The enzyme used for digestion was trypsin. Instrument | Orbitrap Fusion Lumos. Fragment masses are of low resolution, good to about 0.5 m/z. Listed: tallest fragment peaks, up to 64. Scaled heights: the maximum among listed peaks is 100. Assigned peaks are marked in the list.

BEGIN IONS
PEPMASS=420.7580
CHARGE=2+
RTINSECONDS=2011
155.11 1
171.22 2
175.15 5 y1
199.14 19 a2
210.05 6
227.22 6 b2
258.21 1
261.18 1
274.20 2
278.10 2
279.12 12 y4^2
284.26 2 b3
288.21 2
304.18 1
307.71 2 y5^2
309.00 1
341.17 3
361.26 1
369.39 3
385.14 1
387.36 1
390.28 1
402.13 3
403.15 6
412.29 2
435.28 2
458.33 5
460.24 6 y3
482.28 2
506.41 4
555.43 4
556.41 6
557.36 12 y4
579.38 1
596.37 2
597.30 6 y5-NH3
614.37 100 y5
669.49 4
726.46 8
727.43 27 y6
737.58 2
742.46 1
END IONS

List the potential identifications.
LLGPWVR, probability 99%

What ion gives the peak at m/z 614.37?
Ion: y5. m/z: 614.37. Corresponds to the last 5 residues (GPWVR), charge 1+.

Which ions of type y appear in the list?
y1, y3, y4, y5 and y6.

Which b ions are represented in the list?
b2 and b3.

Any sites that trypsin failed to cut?
Zero missed sites.